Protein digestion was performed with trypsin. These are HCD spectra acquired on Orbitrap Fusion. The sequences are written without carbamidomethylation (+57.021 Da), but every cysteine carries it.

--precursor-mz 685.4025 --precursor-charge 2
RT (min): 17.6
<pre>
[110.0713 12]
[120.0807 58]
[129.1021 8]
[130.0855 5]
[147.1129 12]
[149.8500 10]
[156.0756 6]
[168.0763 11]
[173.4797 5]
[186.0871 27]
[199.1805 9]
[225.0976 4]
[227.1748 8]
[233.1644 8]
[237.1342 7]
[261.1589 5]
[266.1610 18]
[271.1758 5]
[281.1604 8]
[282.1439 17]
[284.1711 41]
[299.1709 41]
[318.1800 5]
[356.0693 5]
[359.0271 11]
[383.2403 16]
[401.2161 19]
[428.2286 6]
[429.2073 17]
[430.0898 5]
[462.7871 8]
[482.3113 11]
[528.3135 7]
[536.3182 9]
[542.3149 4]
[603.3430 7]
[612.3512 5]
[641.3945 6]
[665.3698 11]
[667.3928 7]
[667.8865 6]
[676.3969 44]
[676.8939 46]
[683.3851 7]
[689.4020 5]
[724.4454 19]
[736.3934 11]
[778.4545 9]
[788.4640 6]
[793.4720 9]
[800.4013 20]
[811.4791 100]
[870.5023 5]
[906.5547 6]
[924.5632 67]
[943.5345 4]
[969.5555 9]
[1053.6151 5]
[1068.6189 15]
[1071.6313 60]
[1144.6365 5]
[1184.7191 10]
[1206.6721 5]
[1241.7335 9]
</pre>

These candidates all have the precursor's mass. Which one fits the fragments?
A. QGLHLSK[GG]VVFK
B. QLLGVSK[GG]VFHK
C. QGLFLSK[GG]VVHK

Answer: C

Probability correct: 0.99
Matched peaks: y(6) = 811.48 | y(7) = 924.56 | y(8) = 1071.63 | immonium F = 120.08 | p-NH3++ = 676.89 | p-H2O++ = 676.40 | b(3) = 299.17 | y(2) = 284.17 | b(2) = 186.09 | y(5) = 724.45 | y(2)-H2O = 266.16 | b(4)-NH3 = 429.21 | b(3)-NH3 = 282.14 | y(3) = 383.24 | b(9)-H2O = 1068.62 | y(1) = 147.11 | immonium H = 110.07 | y(4) = 482.31 | b(2)-H2O = 168.08 | y(9) = 1184.72 | b(8)-H2O = 969.56 | y(8)++ = 536.32 | y(10) = 1241.73 | y(6)-H2O = 793.47 | LF-CO internal = 233.16 | y(7)++ = 462.79 | b(3)-H2O = 281.16 | y(1)-H2O = 129.10 | VH internal = 237.13 | SK[GG]VV internal = 528.31 | b(10)-H2O++ = 603.34 | b(4)-H2O = 428.23 | y(7)-H2O = 906.55 | b(10)-NH3 = 1206.67 | y(1)-NH3 = 130.09 | LF internal = 261.16 | y(8)-H2O = 1053.62 | b(10)++ = 612.35 | a(3) = 271.18 | GLF internal = 318.18